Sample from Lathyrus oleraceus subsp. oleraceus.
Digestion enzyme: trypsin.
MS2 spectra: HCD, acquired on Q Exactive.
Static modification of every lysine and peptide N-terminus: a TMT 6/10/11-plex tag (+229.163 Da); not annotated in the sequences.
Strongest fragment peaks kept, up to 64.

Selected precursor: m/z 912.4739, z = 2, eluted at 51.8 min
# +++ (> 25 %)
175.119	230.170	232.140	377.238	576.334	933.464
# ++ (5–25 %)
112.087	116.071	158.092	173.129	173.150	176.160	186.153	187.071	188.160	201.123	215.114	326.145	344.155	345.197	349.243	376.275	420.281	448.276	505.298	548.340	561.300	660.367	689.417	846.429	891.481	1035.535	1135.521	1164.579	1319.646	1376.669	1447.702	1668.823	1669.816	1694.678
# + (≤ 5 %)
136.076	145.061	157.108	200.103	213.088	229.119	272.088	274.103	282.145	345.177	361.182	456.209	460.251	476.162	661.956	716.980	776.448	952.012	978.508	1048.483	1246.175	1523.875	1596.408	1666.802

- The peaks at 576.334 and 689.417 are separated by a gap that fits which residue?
  Observed difference: 113.083. Matching residue: leucine or isoleucine (L/I). Residue mass: 113.084.

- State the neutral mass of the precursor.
  1822.933 Da; that is (m/z − 1.00728) times 2.

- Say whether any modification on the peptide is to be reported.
  No reportable modification.

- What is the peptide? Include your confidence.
  FAGAISDSGEVTVEGR (confidence 99%)

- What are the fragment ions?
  [(230.170, "tag ion"), (576.334, "b4"), (232.140, "y2"), (175.119, "y1"), (933.464, "y9"), (377.238, "b1"), (349.243, "a1"), (505.298, "b3"), (448.276, "b2"), (689.417, "b5"), (158.092, "y1-NH3"), (891.481, "b7"), (548.340, "a4"), (1135.521, "y11"), (660.367, "y6"), (420.281, "a2"), (112.087, "Imm-R-NH3"), (201.123, "IS internal"), (1164.579, "b10"), (215.114, "y2-NH3"), (173.129, "IS-CO internal"), (846.429, "y8"), (561.300, "y5"), (1376.669, "y14"), (1447.702, "y15"), (1319.646, "y13"), (344.155, "y3-NH3"), (1035.535, "b9"), (187.071, "GE internal"), (274.103, "SGE internal"), (200.103, "AGA internal"), (145.061, "SG internal"), (229.119, "EV internal"), (978.508, "b8"), (460.251, "y4"), (776.448, "b6"), (1048.483, "y10"), (361.182, "y3"), (157.108, "y1-H2O")]

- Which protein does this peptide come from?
  D-3-phosphoglycerate dehydrogenase (KIW84_065891, A0A9D4WGM7, Pisum sativum), residues 481 to 496; it is shared, with other genes numbering 1.